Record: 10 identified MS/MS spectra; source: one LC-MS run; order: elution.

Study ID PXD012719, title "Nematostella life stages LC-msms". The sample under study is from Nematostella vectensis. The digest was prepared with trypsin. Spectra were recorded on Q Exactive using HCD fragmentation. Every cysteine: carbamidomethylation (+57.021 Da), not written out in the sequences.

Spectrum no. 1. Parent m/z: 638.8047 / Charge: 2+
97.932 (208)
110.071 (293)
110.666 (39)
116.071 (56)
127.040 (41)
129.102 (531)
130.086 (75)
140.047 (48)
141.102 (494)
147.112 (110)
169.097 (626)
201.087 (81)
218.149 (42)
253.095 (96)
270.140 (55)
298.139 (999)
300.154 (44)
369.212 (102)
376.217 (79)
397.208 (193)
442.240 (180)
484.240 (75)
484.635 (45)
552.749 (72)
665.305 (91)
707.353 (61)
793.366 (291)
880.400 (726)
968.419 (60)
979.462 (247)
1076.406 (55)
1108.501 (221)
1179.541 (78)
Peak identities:
147.112 → y1
218.149 → y2
376.217 → y4
665.305 → y7
793.366 → y9
880.400 → y10
979.462 → y11
1108.501 → y12
1179.541 → y13
169.097 → b2
298.139 → b3
397.208 → b4
484.240 → b5
129.102 → y1-H2O
130.086 → y1-NH3
141.102 → a2
270.140 → a3
369.212 → a4
201.087 → internal AE
300.154 → internal AEV
Peptide call: PAEVSGASSDASAK - confident

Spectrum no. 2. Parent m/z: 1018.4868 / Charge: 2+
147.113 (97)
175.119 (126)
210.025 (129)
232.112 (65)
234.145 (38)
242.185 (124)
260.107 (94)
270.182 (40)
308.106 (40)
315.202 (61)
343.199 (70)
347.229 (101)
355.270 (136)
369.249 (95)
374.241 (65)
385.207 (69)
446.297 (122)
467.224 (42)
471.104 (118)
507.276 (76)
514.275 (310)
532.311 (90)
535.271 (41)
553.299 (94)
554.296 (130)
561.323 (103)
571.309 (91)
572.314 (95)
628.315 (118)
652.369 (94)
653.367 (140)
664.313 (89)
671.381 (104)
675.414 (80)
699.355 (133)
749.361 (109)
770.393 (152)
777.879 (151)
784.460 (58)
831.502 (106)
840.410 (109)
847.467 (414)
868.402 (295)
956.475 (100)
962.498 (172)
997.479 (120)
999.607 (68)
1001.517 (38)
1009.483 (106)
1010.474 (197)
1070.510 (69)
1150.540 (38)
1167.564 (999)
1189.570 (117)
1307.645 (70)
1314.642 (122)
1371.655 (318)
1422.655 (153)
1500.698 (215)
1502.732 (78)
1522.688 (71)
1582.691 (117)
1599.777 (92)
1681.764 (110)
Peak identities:
175.119 → y1
514.275 → y5
628.315 → y6
699.355 → y7
770.393 → y8
956.475 → y9
1070.510 → y10
1167.564 → y11
1314.642 → y12
1371.655 → y13
1500.698 → y14
1599.777 → y15
535.271 → b4
664.313 → b5
868.402 → b7
1150.540 → y11-NH3
507.276 → a4
840.410 → a7
1009.483 → precursor-NH3 2+
232.112 → internal CV-CO
260.107 → internal CV
308.106 → internal FC
Peptide call: KFCVEGFPNWAANPGNAR with an M+1 precursor - confident

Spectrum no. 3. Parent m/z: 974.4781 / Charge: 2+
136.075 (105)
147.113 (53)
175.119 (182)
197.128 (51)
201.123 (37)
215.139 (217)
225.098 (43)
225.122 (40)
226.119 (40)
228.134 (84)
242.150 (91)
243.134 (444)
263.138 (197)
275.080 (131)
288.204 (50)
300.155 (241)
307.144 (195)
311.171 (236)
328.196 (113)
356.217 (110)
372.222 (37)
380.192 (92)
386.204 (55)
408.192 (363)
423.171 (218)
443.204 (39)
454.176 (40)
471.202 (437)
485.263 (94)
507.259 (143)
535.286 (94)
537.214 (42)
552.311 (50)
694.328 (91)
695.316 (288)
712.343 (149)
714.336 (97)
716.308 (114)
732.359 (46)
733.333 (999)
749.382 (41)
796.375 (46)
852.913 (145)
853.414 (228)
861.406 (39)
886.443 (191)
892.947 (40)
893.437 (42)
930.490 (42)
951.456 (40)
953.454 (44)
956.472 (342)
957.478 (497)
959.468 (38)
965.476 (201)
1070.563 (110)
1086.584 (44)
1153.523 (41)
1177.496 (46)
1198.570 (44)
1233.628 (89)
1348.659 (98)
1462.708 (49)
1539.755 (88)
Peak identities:
147.113 → y1
307.144 → y2
408.192 → y3
507.259 → y4
749.382 → y6
886.443 → y7
957.478 → y8
1070.563 → y9
1233.628 → y10
1348.659 → y11
1462.708 → y12
796.375 → y13 2+
852.913 → y14 2+
243.134 → b2
356.217 → b3
485.263 → b4
714.336 → b6
1198.570 → b10
1539.755 → b13
732.359 → y6-NH3
225.122 → b2-H2O
712.343 → b12-NH3 2+
215.139 → a2
965.476 → precursor-NH3 2+
201.123 → internal VT
380.192 → internal HEL
136.075 → Imm-Y
853.414 → y14 2+ iso1
Peptide call: LELENDYLAHELVTCK with an M+1 precursor - confident

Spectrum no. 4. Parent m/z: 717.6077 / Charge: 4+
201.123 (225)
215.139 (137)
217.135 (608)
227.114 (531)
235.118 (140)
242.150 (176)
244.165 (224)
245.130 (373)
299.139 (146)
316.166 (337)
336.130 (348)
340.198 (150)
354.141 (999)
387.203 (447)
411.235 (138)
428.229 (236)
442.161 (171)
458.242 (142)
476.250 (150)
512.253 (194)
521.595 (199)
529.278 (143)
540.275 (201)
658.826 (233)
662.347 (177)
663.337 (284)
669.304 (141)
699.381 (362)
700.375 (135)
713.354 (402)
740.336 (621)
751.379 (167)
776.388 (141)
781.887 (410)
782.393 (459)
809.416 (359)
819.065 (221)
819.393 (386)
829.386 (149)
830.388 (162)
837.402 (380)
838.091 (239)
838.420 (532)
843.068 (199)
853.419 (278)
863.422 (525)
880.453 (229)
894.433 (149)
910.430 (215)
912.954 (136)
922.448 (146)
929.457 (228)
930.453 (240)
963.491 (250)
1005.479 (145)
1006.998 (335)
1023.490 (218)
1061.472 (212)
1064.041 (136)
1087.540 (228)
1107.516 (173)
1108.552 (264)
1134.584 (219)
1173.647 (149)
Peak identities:
227.114 → y2
340.198 → y3
411.235 → y4
540.275 → y5
713.354 → y13 2+
781.887 → y14 2+
521.595 → y14 3+
863.422 → y15 2+
912.954 → y16 2+
963.491 → y17 2+
1006.998 → y18 2+
1134.584 → y21 2+
838.091 → y23 3+
354.141 → b3
669.304 → b6
740.336 → b7
853.419 → b8
819.065 → b22 3+
336.130 → b3-H2O
922.448 → b9-H2O
1023.490 → b10-H2O
512.253 → b10-H2O 2+
201.123 → internal IS
217.135 → internal PF-CO
235.118 → internal HP
245.130 → internal PF
316.166 → internal PFA
387.203 → internal PFAA
782.393 → y14 2+ iso1
819.393 → b22 3+ iso1
838.420 → y23 3+ iso1
Peptide call: TDHPFAAISTVYHGREPGEFLEALAH with an M+2 precursor - confident

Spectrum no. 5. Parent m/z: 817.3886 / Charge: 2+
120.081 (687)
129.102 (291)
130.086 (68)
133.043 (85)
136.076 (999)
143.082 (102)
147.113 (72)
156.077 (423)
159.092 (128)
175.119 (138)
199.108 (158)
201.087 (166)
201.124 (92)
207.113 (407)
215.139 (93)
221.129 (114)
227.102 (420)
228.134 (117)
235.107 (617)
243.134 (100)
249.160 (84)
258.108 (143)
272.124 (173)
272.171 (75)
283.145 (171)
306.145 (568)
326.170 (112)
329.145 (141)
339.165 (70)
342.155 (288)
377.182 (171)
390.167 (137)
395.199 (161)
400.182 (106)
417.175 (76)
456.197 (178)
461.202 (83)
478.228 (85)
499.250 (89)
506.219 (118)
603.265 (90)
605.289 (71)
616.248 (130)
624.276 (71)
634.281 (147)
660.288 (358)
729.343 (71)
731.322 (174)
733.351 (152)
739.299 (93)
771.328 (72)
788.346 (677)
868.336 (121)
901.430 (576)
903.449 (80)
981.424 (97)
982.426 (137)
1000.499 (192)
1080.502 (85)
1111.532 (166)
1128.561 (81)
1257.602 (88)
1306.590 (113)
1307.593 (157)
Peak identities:
156.077 → y1
342.155 → y2
456.197 → y3
603.265 → y4
660.288 → y5
731.322 → y6
788.346 → y7
901.430 → y8
1000.499 → y9
1128.561 → y10
1257.602 → y11
235.107 → b2
306.145 → b3
377.182 → b4
506.219 → b5
634.281 → b6
733.351 → b7
903.449 → b9
771.328 → y7-NH3
1111.532 → y10-NH3
207.113 → a2
478.228 → a5
143.082 → internal AA
201.087 → internal AE
228.134 → internal QV
258.108 → internal EQ
272.124 → internal AAE
329.145 → internal AEQ
400.182 → internal AAEQ
120.081 → Imm-F
136.076 → Imm-Y
159.092 → Imm-W
Peptide call: AYAAEQVLGAGFNWH - confident

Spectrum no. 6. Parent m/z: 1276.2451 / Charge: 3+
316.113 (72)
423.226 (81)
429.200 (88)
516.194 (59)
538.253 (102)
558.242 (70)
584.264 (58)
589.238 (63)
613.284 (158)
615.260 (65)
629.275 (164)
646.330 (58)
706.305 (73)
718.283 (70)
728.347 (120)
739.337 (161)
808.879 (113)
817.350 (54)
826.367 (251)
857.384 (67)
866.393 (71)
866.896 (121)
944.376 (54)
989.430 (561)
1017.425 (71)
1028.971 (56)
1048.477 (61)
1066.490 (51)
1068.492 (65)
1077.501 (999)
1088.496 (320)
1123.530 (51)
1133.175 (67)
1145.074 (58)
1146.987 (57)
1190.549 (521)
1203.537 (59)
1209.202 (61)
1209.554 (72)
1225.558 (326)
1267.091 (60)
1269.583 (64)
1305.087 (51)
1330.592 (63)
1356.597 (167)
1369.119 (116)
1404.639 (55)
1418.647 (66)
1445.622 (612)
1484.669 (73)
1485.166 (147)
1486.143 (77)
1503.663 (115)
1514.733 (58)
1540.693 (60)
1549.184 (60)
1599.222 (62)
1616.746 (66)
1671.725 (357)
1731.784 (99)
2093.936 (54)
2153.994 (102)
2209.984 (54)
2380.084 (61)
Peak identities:
739.337 → y7
826.367 → y8
989.430 → y9
1088.496 → y10
1225.558 → y11
613.284 → y11 2+
1356.597 → y12
1503.663 → y13
1616.746 → y14
808.879 → y14 2+
1731.784 → y15
866.393 → y15 2+
1028.971 → y18 2+
2153.994 → y19
1077.501 → y19 2+
2380.084 → y21
1190.549 → y21 2+
1305.087 → y23 2+
1404.639 → y25 2+
1484.669 → y26 2+
1549.184 → y27 2+
429.200 → b4
558.242 → b5
629.275 → b6
728.347 → b7
857.384 → b8
1017.425 → b9
1330.592 → b12
1445.622 → b13
1671.725 → b15
2093.936 → b19
1369.119 → b24 2+
1418.647 → b25 2+
1068.492 → y19-H2O 2+
1540.693 → y27-NH3 2+
1269.583 → precursor-H2O 3+
316.113 → internal DEA
423.226 → internal PPLD
538.253 → internal PPLDD
866.896 → y15 2+ iso1
1485.166 → y26 2+ iso1
Peptide call: AEIDEAVECAKNDPEPPLDDLFMHVYSGGTYADR with an M+2 precursor - confident

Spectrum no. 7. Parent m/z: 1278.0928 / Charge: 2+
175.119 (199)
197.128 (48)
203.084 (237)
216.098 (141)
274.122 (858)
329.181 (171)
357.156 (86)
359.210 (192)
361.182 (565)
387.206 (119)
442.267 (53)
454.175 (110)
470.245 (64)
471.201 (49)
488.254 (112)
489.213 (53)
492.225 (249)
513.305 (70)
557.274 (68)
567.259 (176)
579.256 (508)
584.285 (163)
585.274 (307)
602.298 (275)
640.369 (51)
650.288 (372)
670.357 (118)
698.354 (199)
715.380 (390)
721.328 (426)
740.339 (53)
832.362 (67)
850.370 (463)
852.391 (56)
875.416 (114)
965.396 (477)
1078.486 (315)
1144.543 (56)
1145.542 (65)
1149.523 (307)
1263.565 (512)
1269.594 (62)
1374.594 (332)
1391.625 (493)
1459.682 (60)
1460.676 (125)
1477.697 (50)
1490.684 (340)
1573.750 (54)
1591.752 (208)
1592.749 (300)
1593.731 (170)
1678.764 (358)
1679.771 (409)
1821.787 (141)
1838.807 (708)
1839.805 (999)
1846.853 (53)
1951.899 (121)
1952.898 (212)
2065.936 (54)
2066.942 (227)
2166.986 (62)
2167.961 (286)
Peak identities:
175.119 → y1
361.182 → y3
492.225 → y4
579.256 → y5
650.288 → y6
721.328 → y7
850.370 → y8
965.396 → y9
1078.486 → y10
1149.523 → y11
1263.565 → y12
1391.625 → y13
1490.684 → y14
1591.752 → y15
1678.764 → y16
1838.807 → y17
1951.899 → y18
2065.936 → y19
2166.986 → y20
203.084 → b2
274.122 → b3
387.206 → b4
488.254 → b5
602.298 → b6
715.380 → b7
875.416 → b8
832.362 → y8-H2O
1374.594 → y13-NH3
1573.750 → y15-H2O
1821.787 → y17-NH3
470.245 → b5-H2O
584.285 → b6-H2O
585.274 → b6-NH3
698.354 → b7-NH3
1144.543 → b11-H2O
1145.542 → b11-NH3
359.210 → a4
216.098 → internal TN
329.181 → internal ITN
442.267 → internal ITNI
489.213 → internal TNIC
1592.749 → y15 iso1
1679.771 → y16 iso1
1839.805 → y17 iso1
1952.898 → y18 iso1
2066.942 → y19 iso1
Peptide call: MAAITNICSTVQNALDEAASMGER with an M+2 precursor - confident

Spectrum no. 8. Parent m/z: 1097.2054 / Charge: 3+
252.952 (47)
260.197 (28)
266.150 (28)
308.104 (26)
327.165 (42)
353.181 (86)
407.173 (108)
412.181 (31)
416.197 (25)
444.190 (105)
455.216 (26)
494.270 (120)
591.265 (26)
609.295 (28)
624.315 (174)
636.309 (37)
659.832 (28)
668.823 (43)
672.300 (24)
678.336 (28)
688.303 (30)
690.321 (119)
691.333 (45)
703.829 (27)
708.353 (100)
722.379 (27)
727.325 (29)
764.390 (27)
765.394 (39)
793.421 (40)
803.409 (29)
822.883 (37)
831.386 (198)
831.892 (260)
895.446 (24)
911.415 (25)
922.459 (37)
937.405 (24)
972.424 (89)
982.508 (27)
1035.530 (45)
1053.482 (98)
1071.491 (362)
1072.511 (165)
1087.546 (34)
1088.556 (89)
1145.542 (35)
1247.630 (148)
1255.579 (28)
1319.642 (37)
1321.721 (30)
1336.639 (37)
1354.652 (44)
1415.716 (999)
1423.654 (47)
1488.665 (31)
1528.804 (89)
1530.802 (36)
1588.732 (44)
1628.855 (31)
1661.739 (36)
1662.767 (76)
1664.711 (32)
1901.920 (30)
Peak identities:
494.270 → y4
609.295 → y5
722.379 → y6
793.421 → y7
922.459 → y8
1035.530 → y9
1247.630 → y11
624.315 → y11 2+
659.832 → y12 2+
1415.716 → y13
708.353 → y13 2+
1528.804 → y14
972.424 → b10
1071.491 → b11
1255.579 → b13
1354.652 → b14
1661.739 → b16
353.181 → y6-NH3 2+
327.165 → b4-H2O
1053.482 → b11-H2O
1336.639 → b14-H2O
266.150 → internal PAP
308.104 → internal CF
407.173 → internal VCF
412.181 → internal PGEQ
444.190 → internal PSVC
690.321 → internal PSVCFV
Peptide call: VASSPGEQSEVPSVCFVIPAPDLEAIDFATR with an M+1 precursor - confident

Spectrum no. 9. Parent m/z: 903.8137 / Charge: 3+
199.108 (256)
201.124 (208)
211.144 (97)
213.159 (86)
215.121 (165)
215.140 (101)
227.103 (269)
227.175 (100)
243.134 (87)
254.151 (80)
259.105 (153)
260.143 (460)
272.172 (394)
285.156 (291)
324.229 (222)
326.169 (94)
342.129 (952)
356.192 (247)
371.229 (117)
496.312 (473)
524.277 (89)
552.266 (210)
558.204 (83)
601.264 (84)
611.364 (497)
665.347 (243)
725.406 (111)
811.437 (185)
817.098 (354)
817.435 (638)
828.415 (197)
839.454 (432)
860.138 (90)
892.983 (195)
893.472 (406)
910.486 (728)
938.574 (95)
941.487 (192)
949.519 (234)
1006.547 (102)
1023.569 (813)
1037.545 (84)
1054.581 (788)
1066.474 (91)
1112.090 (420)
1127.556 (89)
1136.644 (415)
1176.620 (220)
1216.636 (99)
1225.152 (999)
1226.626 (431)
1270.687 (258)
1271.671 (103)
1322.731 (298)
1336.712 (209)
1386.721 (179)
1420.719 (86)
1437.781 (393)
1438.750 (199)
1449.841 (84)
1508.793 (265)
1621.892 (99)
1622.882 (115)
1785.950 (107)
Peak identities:
272.172 → y2
611.364 → y5
725.406 → y6
839.454 → y7
910.486 → y8
1023.569 → y9
1136.644 → y10
1322.731 → y11
1437.781 → y12
1508.793 → y13
1621.892 → y14
811.437 → y14 2+
892.983 → y15 2+
949.519 → y16 2+
1054.581 → y18 2+
1112.090 → y19 2+
1176.620 → y20 2+
1225.152 → y21 2+
817.098 → y21 3+
260.143 → b2
601.264 → b5
1271.671 → b11
1386.721 → b12
893.472 → y8-NH3
1006.547 → y9-NH3
1420.719 → y12-NH3
1216.636 → y21-NH3 2+
199.108 → internal PE-CO
211.144 → internal PI
227.103 → internal PE
227.175 → internal IL
324.229 → internal PIL
326.169 → internal DPI
342.129 → internal PED
552.266 → internal PEDPI
665.347 → internal PEDPIL
817.435 → y21 3+ iso1
1622.882 → y14 iso1
Peptide call: MKPEDPILYLADWLIANNPNKPR with an M+1 precursor - confident

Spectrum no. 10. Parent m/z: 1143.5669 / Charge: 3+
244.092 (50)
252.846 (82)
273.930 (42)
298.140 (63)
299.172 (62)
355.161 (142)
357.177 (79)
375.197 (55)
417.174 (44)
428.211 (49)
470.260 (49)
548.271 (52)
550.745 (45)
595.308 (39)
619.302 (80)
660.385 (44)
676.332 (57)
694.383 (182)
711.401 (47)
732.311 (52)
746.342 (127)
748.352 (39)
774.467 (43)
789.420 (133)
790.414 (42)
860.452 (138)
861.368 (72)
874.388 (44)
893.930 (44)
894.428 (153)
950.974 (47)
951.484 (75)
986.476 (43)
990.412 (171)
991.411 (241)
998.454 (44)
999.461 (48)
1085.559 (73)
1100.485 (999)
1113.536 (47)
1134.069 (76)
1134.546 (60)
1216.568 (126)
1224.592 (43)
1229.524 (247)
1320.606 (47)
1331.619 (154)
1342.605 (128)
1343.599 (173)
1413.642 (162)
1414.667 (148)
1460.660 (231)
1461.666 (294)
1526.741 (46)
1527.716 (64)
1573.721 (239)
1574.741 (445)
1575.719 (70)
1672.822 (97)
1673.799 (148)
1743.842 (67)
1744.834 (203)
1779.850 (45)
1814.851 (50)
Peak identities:
732.311 → y5
874.388 → y7
1100.485 → y9
550.745 → y9 2+
1229.524 → y10
1342.605 → y11
1413.642 → y12
1526.741 → y13
548.271 → b5
619.302 → b6
676.332 → b7
789.420 → b8
860.452 → b9
417.174 → b4-H2O
1527.716 → b15-H2O
298.140 → internal PEA
355.161 → internal PEQ
1343.599 → y11 iso1
Peptide call: EAAYIAGLASQEDPEQLLIALEPEAASFYCR with an M+3 precursor - probable